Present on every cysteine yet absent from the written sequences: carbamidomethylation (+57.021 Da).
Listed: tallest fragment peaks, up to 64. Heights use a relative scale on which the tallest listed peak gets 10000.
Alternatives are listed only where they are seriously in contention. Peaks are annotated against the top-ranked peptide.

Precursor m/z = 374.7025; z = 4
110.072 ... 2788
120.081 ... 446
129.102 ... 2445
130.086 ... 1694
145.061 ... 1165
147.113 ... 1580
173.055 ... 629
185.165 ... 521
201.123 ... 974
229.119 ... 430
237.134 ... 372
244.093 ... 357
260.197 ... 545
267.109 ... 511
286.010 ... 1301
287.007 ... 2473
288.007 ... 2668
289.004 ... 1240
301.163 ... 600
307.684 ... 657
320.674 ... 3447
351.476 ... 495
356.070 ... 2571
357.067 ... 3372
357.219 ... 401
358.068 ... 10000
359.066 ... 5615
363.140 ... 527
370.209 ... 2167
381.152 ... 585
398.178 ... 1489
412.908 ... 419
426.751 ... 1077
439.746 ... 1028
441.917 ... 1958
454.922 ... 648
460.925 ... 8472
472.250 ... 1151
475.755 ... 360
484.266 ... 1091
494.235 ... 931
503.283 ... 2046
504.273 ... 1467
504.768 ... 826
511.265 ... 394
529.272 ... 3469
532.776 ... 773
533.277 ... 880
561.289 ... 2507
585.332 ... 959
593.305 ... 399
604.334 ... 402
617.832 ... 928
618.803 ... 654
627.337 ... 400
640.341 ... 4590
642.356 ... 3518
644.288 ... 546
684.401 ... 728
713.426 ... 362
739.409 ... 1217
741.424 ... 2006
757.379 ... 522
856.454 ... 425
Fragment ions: 147.113: y1+ +K; 260.197: y2+ +L; 503.283: y4+ +EN; 640.341: y5+ +H; 320.674: y5++; 739.409: y6+ +V; 370.209: y6++; 426.751: y7++ +I; 484.266: y8++ +D; 412.908: y10+++ +RL; 441.917: y11+++ +S; 460.925: y12+++ +G; 173.055: b2+ +N(+0.98)G; 529.272: b5+ +SRL; 757.379: b7+ +DI; 856.454: b8+ +V; 618.803: b11++ +HEN; 129.102: y1-H2O+; 130.086: y1-NH3+; 475.755: y8-NH3++; 398.178: b4-H2O+; 511.265: b5-H2O+; 145.061: a2+; 201.123: int(LD-CO); 229.119: int(LD); 237.134: int(VH); 244.093: int(EN); 267.109: int(HE); 301.163: int(GSR); 363.140: int(HEN-H2O); 381.152: int(HEN); 472.250: int(SRLD); 494.235: int(HENL); 110.072: imm(H)
Leading candidate: N(+0.98)GSRLDIVHENLK
Chance of being right: 99%
Chemical formula: C63H106N20O22
Calculated mass: 1494.7791 Da
Protein: Cyclin-dependent kinase 17 (CDK17, Q00537)
Residues: 90-102
Species: Homo sapiens
Order not shown by the fragments: R4-L5, E10-N11

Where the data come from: The sample analysed here came from Homo sapiens. The proteins had been digested by trypsin. Peptide fragmentation: HCD.